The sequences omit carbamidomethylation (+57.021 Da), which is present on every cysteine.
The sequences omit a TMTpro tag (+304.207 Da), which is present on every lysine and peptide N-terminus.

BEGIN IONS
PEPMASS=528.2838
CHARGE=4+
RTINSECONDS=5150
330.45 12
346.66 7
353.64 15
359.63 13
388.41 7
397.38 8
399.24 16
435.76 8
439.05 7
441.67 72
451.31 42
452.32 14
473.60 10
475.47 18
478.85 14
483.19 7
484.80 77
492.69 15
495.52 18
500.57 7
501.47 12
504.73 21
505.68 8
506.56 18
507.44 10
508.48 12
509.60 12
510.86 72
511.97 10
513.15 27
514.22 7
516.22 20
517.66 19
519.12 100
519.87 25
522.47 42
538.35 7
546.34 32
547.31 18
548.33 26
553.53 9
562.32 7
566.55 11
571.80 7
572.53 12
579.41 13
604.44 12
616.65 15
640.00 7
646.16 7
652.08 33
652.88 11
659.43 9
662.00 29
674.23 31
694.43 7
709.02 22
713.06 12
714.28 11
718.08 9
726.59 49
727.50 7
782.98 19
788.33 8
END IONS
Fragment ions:
* 484.80 = b7^3
* 441.67 = b6^3
* 726.59 = b7^2
* 522.47 = b8^3
* 546.34 = y4
* 662.00 = b6^2
* 782.98 = b8^2
* 517.66 = y8^2
* 495.52 = b3^2
* 399.24 = y3
* 604.44 = b5^2
* 659.43 = y5
* 788.33 = y6
Matches:
1. HKDSMDELFSHR [98%]
Formula: C79[13C]14H146N22[15N]4O27S
Calculated monoisotopic mass: 2109.0923 Da
Mass error: +6.5 ppm
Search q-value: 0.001
From protein: Microtubule-actin cross-linking factor 1, isoforms 6/7 (MACF1, O94854)
Residues: 1851-1862
Measured neutral mass: 2109.106 Da

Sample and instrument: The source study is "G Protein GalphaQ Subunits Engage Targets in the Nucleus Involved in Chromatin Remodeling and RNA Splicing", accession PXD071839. Organism(s): Homo sapiens. The sample: strain: HEK293A; material: cells; extract: streptavidin pulldown of biotinylated proteins; multiplexed conditions: Galphaq(Q209L)-TurboID, Galphaq(wild type)-TurboID, TurboID-CaaX control. The proteins underwent trypsin digestion. Spectra were acquired by CID fragmentation; the instrument was Orbitrap Fusion. Fragment masses are of low resolution, good to about 0.5 m/z.